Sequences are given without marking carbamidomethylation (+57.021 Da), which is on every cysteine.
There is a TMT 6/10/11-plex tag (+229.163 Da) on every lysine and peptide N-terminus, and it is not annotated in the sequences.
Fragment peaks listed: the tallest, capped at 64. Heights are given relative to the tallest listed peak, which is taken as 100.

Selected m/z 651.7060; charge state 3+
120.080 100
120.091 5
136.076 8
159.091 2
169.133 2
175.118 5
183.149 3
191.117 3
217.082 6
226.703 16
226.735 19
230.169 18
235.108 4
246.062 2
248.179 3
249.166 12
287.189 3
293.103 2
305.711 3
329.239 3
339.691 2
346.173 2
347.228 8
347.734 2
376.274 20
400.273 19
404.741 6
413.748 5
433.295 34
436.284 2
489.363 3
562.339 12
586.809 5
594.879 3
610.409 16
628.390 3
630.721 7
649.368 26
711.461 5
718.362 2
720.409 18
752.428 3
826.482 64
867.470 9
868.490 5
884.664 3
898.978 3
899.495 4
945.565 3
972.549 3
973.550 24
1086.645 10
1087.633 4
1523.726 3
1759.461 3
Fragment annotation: {"376.274": "y1 +K", "433.295": "y2 +G", "562.339": "y3 +E", "649.368": "y4 +S", "720.409": "y5 +A", "867.470": "y6 +F", "287.189": "b1 +G", "400.273": "b2 +L", "610.409": "b4 +PL", "711.461": "b5 +T", "826.482": "b6 +D", "973.550": "b7 +F", "1086.645": "b8 +L", "945.565": "a7", "217.082": "int. TD", "120.080": "immonium F", "230.169": "cleaved tag", "1087.633": "b8 isotope"}
Best hit: GLPLTDFLFASEGK - 99%
Modifications: only the fixed ones | Mass error: -3.2 ppm | Measured neutral mass: 1952.096 Da | Peptide ends: one end was not made by the enzyme | Order taken from the database: P3-L4

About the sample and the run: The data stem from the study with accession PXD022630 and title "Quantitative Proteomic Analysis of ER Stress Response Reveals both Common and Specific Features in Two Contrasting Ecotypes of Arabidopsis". Sample source (organism): Arabidopsis thaliana. Experimental condition: material: whole seedlings. Digestion of the proteins employed trypsin. These are HCD spectra acquired on Q Exactive.